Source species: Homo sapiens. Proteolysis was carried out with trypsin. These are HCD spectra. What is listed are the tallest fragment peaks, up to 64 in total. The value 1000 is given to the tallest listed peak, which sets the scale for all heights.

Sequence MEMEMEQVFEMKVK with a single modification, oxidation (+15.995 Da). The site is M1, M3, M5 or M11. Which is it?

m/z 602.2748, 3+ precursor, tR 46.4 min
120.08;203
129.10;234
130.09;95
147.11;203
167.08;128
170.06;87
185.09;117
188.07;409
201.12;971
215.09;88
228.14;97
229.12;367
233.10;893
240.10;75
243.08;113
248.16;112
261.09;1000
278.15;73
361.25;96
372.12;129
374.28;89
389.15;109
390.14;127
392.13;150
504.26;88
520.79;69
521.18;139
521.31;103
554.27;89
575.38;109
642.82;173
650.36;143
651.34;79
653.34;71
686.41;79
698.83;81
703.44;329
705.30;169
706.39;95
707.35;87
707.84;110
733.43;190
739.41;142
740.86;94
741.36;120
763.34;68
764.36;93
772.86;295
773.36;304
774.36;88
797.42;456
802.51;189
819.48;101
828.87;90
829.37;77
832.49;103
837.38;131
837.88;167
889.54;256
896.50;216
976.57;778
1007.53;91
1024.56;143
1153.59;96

MEMEMEQVFEM(ox)KVK, modified at M11. y5 at 650.36, y6 at 797.42 and y7 at 896.50: consistent with M11, not with M5. The signal assigned to y10++ at 642.82, y6 at 797.42 and y7 at 896.50 is compatible with M11 and not with M3. For b2 at 261.09, y12++ at 772.86 and y6 at 797.42, M11 gives a match and placement on M1 gives none.

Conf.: 0.99
Peak assignments: b2 at 261.09, a2 at 233.10, y6 at 797.42, y12++ isotope at 773.36, y12++ at 772.86, y1-H2O at 129.10, y7 at 896.50, imm(F) at 120.08, y1 at 147.11, y6-CH4SO at 733.43, y10++ at 642.82, y13++ isotope at 837.88, b3 at 392.13, y5 at 650.36, y8 at 1024.56, b4 at 521.18, y13++ at 837.38, internal-EME-H2O at 372.12, internal-EME at 390.14, y12-CH4SO++ isotope at 741.36, b2-H2O at 243.08, internal-MEQ at 389.15, y7-CH4SO at 832.49, y4 at 521.31, internal-QV at 228.14, y9 at 1153.59, y1-NH3 at 130.09, y12-CH4SO++ at 740.86, y12-NH3++ at 764.36, y8-NH3 at 1007.53, y13-NH3++ at 828.87, y3 at 374.28, y8-NH3++ at 504.26, y11++ at 707.35, y11-NH3++ at 698.83